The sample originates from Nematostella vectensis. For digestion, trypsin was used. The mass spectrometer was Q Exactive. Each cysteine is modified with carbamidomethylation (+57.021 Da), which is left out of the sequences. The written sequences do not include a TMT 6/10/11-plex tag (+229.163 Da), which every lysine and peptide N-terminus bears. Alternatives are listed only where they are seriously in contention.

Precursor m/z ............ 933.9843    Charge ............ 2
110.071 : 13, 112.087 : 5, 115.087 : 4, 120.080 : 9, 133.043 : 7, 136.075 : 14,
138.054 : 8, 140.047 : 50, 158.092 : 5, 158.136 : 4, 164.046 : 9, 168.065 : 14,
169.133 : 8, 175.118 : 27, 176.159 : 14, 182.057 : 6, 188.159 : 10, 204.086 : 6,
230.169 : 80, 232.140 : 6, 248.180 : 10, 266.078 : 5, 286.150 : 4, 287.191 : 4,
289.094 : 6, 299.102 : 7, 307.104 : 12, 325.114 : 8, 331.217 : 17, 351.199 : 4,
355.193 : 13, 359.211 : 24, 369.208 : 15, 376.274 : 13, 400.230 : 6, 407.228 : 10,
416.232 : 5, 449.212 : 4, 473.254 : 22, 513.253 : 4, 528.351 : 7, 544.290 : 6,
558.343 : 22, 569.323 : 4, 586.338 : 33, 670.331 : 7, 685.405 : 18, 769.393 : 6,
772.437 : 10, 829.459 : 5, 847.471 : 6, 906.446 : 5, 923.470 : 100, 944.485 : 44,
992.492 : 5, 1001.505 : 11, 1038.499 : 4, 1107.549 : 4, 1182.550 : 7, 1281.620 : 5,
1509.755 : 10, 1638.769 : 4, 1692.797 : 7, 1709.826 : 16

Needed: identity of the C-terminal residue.
Arginine, written R.

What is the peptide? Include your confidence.
EGGIVSGN(deam)GPVGFYAGR (very strong, 99%)

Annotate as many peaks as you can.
[(175.118, "y1"), (232.140, "y2"), (670.331, "y6"), (769.393, "y7"), (923.470, "y9"), (1038.499, "y10"), (1182.550, "y12"), (1281.620, "y13"), (359.211, "b1"), (416.232, "b2"), (473.254, "b3"), (586.338, "b4"), (685.405, "b5"), (772.437, "b6"), (829.459, "b7"), (944.485, "b8"), (1001.505, "b9"), (158.092, "y1-NH3"), (286.150, "y3-NH3"), (449.212, "y4-NH3"), (906.446, "y9-NH3"), (331.217, "a1"), (558.343, "a4"), (112.087, "imm R-NH3"), (120.080, "imm F"), (136.075, "imm Y"), (230.169, "whole tag")]

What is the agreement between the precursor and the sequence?
Against the calculated m/z of 933.9810, the error is +3.5 ppm.

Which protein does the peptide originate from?
Tudor domain-containing protein (NEMVEDRAFT_v1g247841, A7SWQ8), residues 33 to 49.

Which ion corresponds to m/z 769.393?
The peak at m/z 769.393 is assigned to y7, which represents the last 7 residues (VGFYAGR), charge 1+.